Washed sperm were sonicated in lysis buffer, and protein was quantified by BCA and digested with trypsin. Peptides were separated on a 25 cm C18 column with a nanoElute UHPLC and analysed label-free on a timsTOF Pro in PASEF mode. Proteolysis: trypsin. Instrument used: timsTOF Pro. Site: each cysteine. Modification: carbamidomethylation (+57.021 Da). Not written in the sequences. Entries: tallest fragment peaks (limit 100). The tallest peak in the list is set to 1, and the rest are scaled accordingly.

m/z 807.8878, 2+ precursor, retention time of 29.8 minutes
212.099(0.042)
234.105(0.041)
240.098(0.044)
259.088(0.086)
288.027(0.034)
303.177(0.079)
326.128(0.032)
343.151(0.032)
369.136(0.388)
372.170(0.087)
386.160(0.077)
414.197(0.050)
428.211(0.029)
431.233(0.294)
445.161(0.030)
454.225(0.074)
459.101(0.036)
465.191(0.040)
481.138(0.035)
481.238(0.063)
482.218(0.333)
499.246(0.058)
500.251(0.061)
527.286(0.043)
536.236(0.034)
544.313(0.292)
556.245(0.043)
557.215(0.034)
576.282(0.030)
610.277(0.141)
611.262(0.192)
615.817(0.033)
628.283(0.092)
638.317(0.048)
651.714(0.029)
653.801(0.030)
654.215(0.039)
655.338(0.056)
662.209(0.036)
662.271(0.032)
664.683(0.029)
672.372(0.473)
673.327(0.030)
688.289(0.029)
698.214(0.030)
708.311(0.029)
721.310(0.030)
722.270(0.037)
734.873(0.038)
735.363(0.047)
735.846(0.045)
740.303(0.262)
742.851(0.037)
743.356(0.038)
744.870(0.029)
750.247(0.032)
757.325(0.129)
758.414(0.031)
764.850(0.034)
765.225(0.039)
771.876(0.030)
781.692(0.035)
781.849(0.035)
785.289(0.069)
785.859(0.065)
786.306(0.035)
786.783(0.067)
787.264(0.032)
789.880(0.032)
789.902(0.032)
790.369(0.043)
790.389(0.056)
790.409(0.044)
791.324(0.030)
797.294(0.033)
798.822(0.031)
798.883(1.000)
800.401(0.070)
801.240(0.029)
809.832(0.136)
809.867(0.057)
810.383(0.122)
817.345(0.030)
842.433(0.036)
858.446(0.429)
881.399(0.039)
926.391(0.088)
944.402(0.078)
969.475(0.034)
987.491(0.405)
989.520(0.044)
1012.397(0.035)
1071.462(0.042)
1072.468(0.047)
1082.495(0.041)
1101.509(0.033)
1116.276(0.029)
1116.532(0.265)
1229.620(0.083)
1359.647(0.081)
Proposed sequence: QQELEEWQLQQR
Reliability: near certain
Modified residues: none
Chemical formula: C69H107N21O24
Monoisotopic mass: 1613.7798 Da
Precursor mass error: -11.6 ppm
Matched intensity: 65%
Precursor neutral mass: 1613.761 Da
Peak labels: 240.098 -> b2-NH3 | 259.088 -> int EE | 303.177 -> y2 | 369.136 -> b3-NH3 | 372.170 -> int ELE | 386.160 -> b3 | 431.233 -> y3 | 481.238 -> b4-H2O | 482.218 -> b4-NH3 | 499.246 -> b4 | 527.286 -> y4-NH3 | 544.313 -> y4 | 610.277 -> b5-H2O | 611.262 -> b5-NH3 | 628.283 -> b5 | 655.338 -> y5-NH3 | 672.372 -> y5 | 740.303 -> b6-NH3 | 757.325 -> b6 | 798.883 -> precursor-H2O++ | 858.446 -> y6 | 926.391 -> b7-NH3 | 969.475 -> y7-H2O | 987.491 -> y7 | 1071.462 -> b8 | 1072.468 -> b8 M+1 | 1116.532 -> y8 | 1229.620 -> y9